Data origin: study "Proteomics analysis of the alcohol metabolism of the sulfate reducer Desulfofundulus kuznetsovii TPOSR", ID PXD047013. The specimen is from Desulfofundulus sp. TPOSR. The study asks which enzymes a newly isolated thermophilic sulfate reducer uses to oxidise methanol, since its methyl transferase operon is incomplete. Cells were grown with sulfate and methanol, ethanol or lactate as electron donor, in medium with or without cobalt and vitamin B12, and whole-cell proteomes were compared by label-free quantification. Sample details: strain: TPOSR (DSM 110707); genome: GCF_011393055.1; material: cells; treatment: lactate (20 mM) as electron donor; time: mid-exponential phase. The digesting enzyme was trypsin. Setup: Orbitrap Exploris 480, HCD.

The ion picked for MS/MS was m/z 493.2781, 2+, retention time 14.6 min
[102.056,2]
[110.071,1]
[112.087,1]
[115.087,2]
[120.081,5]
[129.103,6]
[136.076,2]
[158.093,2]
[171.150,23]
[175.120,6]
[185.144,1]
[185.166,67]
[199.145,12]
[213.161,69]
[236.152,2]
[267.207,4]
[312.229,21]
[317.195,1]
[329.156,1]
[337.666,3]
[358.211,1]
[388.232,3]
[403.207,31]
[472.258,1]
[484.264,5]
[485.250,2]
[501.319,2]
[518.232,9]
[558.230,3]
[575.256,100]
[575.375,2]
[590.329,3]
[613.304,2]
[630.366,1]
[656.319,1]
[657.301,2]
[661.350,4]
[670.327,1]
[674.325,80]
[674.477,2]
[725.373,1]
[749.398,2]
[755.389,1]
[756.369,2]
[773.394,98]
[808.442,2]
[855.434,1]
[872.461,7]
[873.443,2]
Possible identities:
1) LVVVGDGNGR 99%
PTMs: none
Monoisotopic mass: 984.5352 Da
Intensity explained: 90%
Cleavages seen: 7 of 9
From protein: Small ribosomal subunit protein uS5 (rpsE, A0A1M6G9G6)
Location: 36-45
Cleavage: one end was not made by the enzyme
Residues the ladder does not order: G7-G9
Assignments: immonium R-17 at 112.09; y1-17 at 158.09; internal VV-28 at 171.15; y1 at 175.12; a2 at 185.17; internal VV at 199.15; b2 at 213.16; b3 at 312.23; y3-17 at 329.16; y7^2 at 337.67; y4 at 403.21; y5 at 518.23; y6-17 at 558.23; y6 at 575.26; y7-18 at 656.32; y7-17 at 657.30; y7 at 674.33; y8-18 at 755.39; y8-17 at 756.37; y8 at 773.39; y9-17 at 855.43; y9 at 872.46